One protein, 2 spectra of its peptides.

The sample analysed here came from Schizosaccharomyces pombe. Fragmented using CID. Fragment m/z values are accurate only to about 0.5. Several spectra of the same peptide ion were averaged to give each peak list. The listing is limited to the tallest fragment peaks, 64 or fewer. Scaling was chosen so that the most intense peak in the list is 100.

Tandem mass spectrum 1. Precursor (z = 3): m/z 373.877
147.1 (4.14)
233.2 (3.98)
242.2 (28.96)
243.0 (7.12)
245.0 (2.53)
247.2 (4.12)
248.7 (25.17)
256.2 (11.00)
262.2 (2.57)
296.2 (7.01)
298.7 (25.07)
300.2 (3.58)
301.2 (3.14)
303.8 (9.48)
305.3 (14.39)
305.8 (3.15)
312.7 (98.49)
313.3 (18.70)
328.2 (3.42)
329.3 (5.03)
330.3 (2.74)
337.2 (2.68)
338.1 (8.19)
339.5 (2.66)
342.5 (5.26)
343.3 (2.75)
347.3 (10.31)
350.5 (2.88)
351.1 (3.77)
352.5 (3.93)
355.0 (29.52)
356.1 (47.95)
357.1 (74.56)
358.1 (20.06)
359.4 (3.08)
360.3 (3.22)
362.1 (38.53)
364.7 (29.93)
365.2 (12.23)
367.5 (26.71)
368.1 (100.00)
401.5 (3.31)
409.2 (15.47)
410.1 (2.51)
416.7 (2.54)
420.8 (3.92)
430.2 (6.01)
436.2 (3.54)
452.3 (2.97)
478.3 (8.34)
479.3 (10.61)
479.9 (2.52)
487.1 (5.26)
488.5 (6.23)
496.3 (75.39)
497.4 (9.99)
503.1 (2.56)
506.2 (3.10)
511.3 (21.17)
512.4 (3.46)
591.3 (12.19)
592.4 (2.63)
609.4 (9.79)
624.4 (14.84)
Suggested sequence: GSRPILSFDK - 99%
Fragment matches:
parent-18^3: 368.1
b6^2: 312.7
y4: 496.3
b7^2: 356.1
y6^2: 362.1
y4^2: 248.7
b5: 511.3
y3: 409.2
b6: 624.4
y5^2: 305.3
y5-18: 591.3
b5^2: 256.2
b7-18^2: 347.3
y4 13C: 497.4
y5: 609.4
b6-18^2: 303.8
b9-18^2 or y4-18: 478.3
y1: 147.1
b5 13C: 512.4
y5-18 13C: 592.4
y2: 262.2
y3 13C: 410.1

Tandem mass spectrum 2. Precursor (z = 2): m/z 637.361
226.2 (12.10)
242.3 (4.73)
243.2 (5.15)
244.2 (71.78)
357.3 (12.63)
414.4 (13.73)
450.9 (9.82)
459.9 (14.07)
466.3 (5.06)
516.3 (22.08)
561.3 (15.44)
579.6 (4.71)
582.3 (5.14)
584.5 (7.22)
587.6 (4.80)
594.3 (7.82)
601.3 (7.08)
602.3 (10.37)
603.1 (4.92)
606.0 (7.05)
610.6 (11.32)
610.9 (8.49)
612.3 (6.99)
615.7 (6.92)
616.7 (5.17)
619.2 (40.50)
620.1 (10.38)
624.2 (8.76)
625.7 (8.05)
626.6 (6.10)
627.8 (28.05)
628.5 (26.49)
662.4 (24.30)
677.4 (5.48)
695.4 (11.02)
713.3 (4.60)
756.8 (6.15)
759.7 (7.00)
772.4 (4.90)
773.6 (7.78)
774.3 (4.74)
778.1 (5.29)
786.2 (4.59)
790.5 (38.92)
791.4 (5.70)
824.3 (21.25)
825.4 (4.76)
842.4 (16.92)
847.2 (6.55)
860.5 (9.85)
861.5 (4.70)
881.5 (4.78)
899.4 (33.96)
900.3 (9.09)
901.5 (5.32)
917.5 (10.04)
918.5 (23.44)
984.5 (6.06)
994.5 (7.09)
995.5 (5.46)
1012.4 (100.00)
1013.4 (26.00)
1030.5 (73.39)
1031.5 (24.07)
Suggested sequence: ELLQQTFGIPK - 99%
Fragment matches:
b9: 1030.5
y2: 244.2
y7: 790.5
b8-18: 899.4
parent-18^2: 628.5
y6: 662.4
b9 13C: 1031.5
y8: 918.5
y9^2: 516.3
b7-18: 842.4
y5: 561.3
y8^2: 459.9
y4: 414.4
y3: 357.3
y2-18: 226.2
b6-18: 695.4
b8: 917.5
b7: 860.5
y8-18^2: 450.9
b8-18 13C: 900.3
b5-18: 594.3
b5: 612.3
y7 13C: 791.4
b2: 243.2
b4-18: 466.3
y7-18: 772.4
b7 13C: 861.5
b6: 713.3

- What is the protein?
  Ribosome biogenesis protein brx1 (brx1, Q9HGL6).

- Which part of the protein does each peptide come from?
  GSRPILSFDK (144-153), ELLQQTFGIPK (166-176).

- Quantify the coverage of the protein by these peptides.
  21/295 residues (7%).